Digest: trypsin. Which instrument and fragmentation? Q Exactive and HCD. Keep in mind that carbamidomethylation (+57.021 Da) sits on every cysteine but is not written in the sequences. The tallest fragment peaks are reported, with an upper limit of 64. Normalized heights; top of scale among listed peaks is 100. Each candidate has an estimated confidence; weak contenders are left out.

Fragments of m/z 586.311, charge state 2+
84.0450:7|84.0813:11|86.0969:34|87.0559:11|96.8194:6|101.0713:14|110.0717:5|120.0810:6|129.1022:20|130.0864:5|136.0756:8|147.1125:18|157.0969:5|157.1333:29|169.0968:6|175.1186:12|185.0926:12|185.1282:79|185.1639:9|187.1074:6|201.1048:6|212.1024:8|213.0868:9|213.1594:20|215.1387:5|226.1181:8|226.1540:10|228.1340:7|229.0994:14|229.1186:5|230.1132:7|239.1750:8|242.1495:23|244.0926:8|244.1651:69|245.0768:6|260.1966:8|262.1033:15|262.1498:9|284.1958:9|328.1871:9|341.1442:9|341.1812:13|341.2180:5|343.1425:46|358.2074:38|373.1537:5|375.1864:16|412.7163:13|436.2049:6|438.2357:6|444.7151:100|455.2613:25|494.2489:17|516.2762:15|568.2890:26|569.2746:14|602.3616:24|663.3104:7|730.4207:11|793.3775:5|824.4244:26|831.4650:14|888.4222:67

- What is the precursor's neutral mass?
  The calculation (m/z − 1.00728) × 2 returns 1170.607 Da.

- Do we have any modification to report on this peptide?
  Yes - oxidation on M6.

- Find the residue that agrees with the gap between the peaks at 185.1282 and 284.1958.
  The gap equals 99.0676 and corresponds to valine (V), which has a residue mass of 99.0684.

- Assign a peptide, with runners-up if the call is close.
  ALVPQM[Oxidation]PQGSK
Est. probability: 0.99

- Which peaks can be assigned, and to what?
  y8++ at 444.7151 | b2 at 185.1282 | y8 at 888.4222 | immonium L/I at 86.0969 | a2 at 157.1333 | y8-CH4SO at 824.4244 | y1-H2O at 129.1022 | y1 at 147.1125 | y9++ at 494.2489 | y5 at 516.2762 | immonium Q at 101.0713 | y8-CH4SO++ at 412.7163 | immonium K-NH3 at 84.0813 | b3 at 284.1958 | y6 at 663.3104 | immonium Q-NH3 at 84.0450 | y8-NH3++ at 436.2049 | y1-NH3 at 130.0864 | int PQM[Oxidation] at 373.1537

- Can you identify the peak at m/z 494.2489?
  That peak, m/z 494.2489, is y9++: the last 9 residues (VPQMPQGSK), charge 2+.

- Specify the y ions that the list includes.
  y1, y5, y6, y8 and y9.

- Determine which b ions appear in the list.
  b2 and b3.